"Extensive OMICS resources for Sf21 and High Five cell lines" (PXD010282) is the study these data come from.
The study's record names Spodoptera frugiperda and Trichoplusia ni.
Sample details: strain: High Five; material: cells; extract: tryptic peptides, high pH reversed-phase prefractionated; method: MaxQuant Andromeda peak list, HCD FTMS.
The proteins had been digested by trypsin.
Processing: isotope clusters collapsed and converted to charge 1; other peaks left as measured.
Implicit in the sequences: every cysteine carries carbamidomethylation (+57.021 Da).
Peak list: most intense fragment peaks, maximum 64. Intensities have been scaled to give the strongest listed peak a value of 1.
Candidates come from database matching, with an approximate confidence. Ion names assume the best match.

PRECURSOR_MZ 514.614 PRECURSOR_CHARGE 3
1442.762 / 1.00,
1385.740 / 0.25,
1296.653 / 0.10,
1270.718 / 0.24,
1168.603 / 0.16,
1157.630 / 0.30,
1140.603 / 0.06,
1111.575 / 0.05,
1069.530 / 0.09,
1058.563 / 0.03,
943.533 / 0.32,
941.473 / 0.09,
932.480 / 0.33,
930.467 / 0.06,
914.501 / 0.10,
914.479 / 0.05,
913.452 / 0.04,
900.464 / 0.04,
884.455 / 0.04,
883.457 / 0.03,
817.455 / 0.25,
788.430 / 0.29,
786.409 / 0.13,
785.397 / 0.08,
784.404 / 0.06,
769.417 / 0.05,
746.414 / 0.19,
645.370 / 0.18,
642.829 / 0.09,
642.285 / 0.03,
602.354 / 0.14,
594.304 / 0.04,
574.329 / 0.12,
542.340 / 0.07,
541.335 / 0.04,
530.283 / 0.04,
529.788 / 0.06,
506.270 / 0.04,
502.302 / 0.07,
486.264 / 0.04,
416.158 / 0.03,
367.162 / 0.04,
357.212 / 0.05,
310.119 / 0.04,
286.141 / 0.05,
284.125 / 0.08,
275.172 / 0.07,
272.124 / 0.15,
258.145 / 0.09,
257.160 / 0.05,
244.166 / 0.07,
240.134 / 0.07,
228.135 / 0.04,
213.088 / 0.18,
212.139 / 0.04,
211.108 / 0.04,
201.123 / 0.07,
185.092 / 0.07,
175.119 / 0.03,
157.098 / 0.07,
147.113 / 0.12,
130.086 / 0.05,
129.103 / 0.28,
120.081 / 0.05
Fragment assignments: 147.113 y1 +K | 275.172 y2 +Q | 502.302 y5 +GAV | 943.533 y9 | 1058.563 y10 +D | 529.788 y10^2+ | 1157.630 y11 +V | 1270.718 y12 +I | 1385.740 y13 +D | 1442.762 y14 +G | 157.098 b2 +VG | 272.124 b3 +D | 1168.603 b12 | 130.086 y1-NH3 | 257.160 y2-H2O | 258.145 y2-NH3 | 357.212 y3-NH3 | 1140.603 y11-NH3 | 129.103 a2 | 228.135 VQ internal | 286.141 GDI internal
First choice: VGDIVDIRGN[Deamidated]GAVQK [highly likely, 95%]
Modified residues: deamidation on N10
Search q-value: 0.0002
Precursor neutral mass: 1540.820 Da
Stretches of unproven order: I7-N10, G11-A12